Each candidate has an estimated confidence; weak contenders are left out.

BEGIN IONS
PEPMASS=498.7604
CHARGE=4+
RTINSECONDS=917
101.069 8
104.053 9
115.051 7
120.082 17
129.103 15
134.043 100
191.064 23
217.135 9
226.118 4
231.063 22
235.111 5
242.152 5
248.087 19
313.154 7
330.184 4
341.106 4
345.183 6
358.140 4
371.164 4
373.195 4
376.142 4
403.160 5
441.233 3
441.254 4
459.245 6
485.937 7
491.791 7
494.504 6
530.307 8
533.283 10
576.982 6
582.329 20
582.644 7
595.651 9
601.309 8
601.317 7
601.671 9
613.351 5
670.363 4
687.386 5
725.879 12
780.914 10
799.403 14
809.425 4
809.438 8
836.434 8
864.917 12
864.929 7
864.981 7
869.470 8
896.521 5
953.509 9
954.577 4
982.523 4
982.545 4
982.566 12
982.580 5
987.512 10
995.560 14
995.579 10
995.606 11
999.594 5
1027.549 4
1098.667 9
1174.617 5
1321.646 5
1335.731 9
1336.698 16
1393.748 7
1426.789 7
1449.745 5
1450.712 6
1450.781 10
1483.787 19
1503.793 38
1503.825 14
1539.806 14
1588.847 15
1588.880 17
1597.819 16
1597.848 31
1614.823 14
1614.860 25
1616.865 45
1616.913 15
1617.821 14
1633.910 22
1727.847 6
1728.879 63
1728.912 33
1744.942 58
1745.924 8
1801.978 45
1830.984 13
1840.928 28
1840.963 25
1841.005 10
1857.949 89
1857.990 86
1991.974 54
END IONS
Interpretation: NSKFHRVIKDFMIQGGD [0.99]
PTMs: none
Calculated mass: 1991.0047 Da
Error: +3.9 ppm
Explained intensity: 35%
Cleavages seen: 9 of 16
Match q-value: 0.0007
Protein match: Peptidyl-prolyl cis-trans isomerase B (PPIB, P23284)
Identified fragments:
Imm-Q 101.069
Imm-M 104.053
Imm-F 120.082
y1 134.043
y2 191.064
y3 248.087
b3-NH3 313.154
b3 330.184
y4-H2O 358.140
internal MIQ 373.195
y4 376.142
internal FHR 441.233
b4-H2O 459.245
b8^2 491.791
precursor-NH3^4 494.504
b14^3 582.329
b15^3 601.317
b10^2 613.351
b7 869.470
a8 954.577
b8 982.566
b12 1503.793
a13 1588.880
b13 1616.865
b14-NH3 1727.847
b14 1744.942
b14 13C 1745.924
b15 1801.978
b16-H2O 1840.963

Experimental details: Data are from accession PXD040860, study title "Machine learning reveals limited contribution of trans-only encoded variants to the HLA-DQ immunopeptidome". Species of origin: Homo sapiens. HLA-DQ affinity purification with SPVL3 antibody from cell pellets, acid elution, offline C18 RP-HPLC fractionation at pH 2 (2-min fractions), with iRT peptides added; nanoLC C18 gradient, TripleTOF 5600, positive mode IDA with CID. Sample conditions: run type: fraction series; strain: IHW09063; material: HLA-homozygous B lymphoblastoid cells; medium: RPMI with 15% fetal bovine serum and sodium pyruvate; extract: HLA-DQ-bound peptides (SPVL3 antibody affinity eluate); fraction: RP-HPLC fraction 21. No digest: the peptides were measured without adding a protease. The instrument was TripleTOF 5600.